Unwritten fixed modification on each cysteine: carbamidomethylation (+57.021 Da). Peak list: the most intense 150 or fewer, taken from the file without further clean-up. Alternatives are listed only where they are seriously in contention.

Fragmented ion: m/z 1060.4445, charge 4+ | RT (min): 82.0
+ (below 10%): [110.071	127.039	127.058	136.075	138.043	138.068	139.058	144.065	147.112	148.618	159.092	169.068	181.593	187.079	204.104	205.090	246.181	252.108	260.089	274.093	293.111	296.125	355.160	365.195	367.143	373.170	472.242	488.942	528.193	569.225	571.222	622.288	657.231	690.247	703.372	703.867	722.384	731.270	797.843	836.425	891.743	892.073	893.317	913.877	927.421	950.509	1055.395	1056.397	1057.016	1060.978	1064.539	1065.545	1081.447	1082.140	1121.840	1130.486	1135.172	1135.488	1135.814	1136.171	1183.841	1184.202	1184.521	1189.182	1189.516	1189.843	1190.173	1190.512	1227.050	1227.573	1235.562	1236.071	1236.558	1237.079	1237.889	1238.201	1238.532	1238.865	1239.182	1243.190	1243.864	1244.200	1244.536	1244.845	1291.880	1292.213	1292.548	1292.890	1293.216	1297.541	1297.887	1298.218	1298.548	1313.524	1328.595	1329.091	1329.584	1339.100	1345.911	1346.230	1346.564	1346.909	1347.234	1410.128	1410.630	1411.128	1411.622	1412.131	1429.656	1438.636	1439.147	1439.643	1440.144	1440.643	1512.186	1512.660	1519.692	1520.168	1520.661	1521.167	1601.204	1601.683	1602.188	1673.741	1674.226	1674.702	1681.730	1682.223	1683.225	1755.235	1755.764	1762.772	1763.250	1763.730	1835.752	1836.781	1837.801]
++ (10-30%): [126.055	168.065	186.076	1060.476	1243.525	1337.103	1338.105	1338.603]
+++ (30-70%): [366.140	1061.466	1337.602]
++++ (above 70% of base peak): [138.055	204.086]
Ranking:
1. DGSIVIHNLDYSDN[+1768.6395]GTFTCDVK: 0.90
Error: -0.6 ppm
Bonds covered: 11 of 21
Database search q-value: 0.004
Protein's organism: Homo sapiens
Observed mass: 4237.749 Da
Matched peaks:
110.071 → imm(H)
136.075 → imm(Y)
138.055 → oxonium HexNAc fragment
139.058 → oxonium HexNAc fragment 13C
144.065 → oxonium HexNAc fragment
147.112 → y1+
168.065 → oxonium HexNAc-2H2O
169.068 → oxonium HexNAc-2H2O 13C
186.076 → oxonium HexNAc-H2O
187.079 → oxonium HexNAc-H2O 13C
204.086 → oxonium HexNAc
205.090 → oxonium HexNAc 13C
246.181 → y2+
252.108 → int(HN)
260.089 → b3+
355.160 → b4-H2O+
365.195 → int(IHN)
366.140 → oxonium HexHexNAc
367.143 → oxonium HexHexNAc 13C
373.170 → b4+
472.242 → b5+
528.193 → oxonium Hex2HexNAc
622.288 → y5+
722.384 → b7+
836.425 → b8+
891.743 → Y1+++
892.073 → Y1+++ 13C
927.421 → y8+
1064.539 → b10+
1065.545 → b10+ 13C
1235.562 → Y0++
1236.071 → Y0++ 13C
1337.103 → Y1++
1337.602 → Y1++ 13C
1338.105 → Y1++ 13C2
1338.603 → Y1++ 13C3
1410.128 → Y1+Fuc++
1410.630 → Y1+Fuc++ 13C
1411.128 → Y1+Fuc++ 13C2
1411.622 → Y1+Fuc++ 13C3
1429.656 → b13+
1438.636 → Y2++
1439.147 → Y2++ 13C
1439.643 → Y2++ 13C2
1440.144 → Y2++ 13C3
1681.730 → Y5++
1682.223 → Y5++ 13C

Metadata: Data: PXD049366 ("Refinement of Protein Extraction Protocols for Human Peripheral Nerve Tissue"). Organism(s): Homo sapiens. Tissue lysed in 8 M urea and/or RIPA buffer (Bioruptor or Bullet Blender), reduced with DTT, alkylated with IAA, ethanol precipitated, Lys-C/trypsin digested; nanoLC C18 on Orbitrap Eclipse, positive DDA, HCD. Sample conditions: material: sural nerve tissue, fresh frozen; extract: RIPA buffer, Bullet Blender. Enzymatic digestion was performed using trypsin. Mass spectrometer: Orbitrap Eclipse. Fragmentation method: HCD.